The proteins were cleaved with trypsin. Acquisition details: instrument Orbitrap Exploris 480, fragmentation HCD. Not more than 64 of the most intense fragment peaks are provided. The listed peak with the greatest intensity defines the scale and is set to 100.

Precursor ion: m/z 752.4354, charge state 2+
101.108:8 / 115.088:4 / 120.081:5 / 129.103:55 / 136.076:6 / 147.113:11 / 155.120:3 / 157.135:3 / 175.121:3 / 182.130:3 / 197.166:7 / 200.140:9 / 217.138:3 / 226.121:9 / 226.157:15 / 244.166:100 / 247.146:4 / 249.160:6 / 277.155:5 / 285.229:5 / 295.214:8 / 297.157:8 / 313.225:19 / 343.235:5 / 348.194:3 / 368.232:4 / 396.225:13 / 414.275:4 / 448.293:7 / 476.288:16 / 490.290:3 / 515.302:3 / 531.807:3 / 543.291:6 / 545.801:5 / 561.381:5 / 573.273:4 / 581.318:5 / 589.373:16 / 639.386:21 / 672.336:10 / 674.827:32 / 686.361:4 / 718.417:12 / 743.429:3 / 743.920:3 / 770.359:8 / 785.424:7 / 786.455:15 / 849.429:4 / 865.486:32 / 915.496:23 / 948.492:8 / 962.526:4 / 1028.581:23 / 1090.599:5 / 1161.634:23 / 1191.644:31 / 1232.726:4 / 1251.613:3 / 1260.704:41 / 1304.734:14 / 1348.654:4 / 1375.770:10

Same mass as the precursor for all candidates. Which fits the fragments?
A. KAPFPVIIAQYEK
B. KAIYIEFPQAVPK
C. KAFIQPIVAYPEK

B fits best. b and y ions with a match: 4 for A, 22 for B and 4 for C.

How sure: 0.99
Fragment assignments: 244.166 = y2, 129.103 = y1-H2O, 1260.704 = b11, 865.486 = b7, 1191.644 = y10, 1161.634 = b10, 915.496 = y8, 1028.581 = y9, 639.386 = y6, 313.225 = b3, 476.288 = b4, 589.373 = b5, 786.455 = y7, 226.157 = y2-H2O, 1304.734 = y11, 396.225 = internal PQAV, 718.417 = b6, 147.113 = y1, 1375.770 = y12, 226.121 = internal PQ, 200.140 = b2, 295.214 = b3-H2O, 101.108 = a1, 297.157 = internal PQA, 448.293 = a4, 136.076 = Imm-Y, 249.160 = internal IY-CO, 1090.599 = b9, 545.801 = b9++, 343.235 = y3, 277.155 = internal IY, 581.318 = b10++, 120.081 = Imm-F, 285.229 = a3, 561.381 = a5, 414.275 = y4, 348.194 = internal AIY, 743.429 = prec-H2O++, 182.130 = b2-H2O, 743.920 = prec-NH3++